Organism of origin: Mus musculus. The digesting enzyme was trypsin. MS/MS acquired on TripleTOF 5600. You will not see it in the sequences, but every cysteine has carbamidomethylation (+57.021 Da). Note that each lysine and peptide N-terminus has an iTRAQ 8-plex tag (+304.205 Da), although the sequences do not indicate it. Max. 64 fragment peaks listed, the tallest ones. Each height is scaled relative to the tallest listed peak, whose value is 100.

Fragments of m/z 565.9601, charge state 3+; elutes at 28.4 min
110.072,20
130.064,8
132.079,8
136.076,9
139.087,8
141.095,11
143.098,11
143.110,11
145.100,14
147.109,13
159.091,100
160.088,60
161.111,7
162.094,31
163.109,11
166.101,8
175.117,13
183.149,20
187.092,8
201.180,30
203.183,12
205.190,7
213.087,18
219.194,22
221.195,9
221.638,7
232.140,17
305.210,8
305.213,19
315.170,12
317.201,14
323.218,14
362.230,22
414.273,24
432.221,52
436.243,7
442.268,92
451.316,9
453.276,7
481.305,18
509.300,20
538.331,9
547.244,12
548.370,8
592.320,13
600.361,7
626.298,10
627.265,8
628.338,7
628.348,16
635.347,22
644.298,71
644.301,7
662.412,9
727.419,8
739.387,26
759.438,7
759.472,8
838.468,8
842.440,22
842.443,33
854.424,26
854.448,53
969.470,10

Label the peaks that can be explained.
immonium H at 110.072, immonium W at 159.091, y1 at 175.117, internal-DP at 213.087, b1++ at 221.638, y2 at 232.140, tag ion at 305.213, a1 at 414.273, y4 at 432.221, b1 at 442.268, y5 at 547.244, a2 at 600.361, y6-H2O at 626.298, y6-NH3 at 627.265, b2 at 628.348, y6 at 644.301, b3 at 727.419, y7-H2O at 739.387, b4 at 842.443, y8 at 854.448, y9 at 969.470

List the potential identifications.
{"HWVDPLPDAEGR": "high"}

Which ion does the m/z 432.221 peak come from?
m/z 432.221: y4, the last 4 residues (AEGR), charge 1+.

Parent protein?
ATP-dependent RNA helicase DHX8 (Dhx8, A2A4P0), residues 532 to 543.